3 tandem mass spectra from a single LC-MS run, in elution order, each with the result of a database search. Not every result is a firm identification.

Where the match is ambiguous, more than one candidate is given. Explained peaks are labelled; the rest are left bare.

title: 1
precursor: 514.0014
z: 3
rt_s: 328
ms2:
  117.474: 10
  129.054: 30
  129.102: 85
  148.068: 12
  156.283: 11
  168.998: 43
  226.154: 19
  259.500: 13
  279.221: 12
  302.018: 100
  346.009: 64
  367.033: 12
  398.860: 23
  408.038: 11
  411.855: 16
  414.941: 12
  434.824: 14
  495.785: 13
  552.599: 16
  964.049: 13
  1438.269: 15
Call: unidentified

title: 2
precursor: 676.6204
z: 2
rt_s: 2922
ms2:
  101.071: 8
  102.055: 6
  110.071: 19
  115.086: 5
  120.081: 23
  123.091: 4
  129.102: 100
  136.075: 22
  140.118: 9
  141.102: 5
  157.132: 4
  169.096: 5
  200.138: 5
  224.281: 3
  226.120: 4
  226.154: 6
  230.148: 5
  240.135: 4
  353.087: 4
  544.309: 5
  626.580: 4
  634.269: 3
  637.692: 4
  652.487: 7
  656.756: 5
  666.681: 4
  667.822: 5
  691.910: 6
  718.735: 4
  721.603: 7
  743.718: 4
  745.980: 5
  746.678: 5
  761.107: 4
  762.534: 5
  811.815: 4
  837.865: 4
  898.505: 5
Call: no peptide assigned

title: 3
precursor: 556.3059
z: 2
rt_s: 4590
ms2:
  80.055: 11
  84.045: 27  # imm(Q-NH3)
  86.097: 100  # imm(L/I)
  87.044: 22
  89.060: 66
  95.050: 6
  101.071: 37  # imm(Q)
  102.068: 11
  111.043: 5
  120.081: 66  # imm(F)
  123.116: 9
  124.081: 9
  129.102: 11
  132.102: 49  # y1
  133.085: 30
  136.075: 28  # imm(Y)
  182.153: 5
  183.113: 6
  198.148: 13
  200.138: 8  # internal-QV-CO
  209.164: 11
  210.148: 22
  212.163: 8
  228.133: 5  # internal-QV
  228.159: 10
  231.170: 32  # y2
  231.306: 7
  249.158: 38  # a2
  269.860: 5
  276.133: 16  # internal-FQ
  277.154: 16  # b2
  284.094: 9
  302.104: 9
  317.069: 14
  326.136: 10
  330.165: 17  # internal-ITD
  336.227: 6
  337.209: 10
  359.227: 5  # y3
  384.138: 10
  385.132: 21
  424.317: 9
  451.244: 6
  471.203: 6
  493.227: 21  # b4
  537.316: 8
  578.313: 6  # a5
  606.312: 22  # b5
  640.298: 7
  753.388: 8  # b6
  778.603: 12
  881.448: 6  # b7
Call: YITDLFQVL
ID confidence: 0.95

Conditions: The sample under study is from Homo sapiens. Conditions of this sample: material: kidney tumour tissue; clinical group: renal cell carcinoma; extract: HLA class I immunopeptides (W6/32 immunoprecipitation); fraction: 11. Keep in mind that nobody digested this sample with a protease before measuring it. The data come from Q Exactive HF.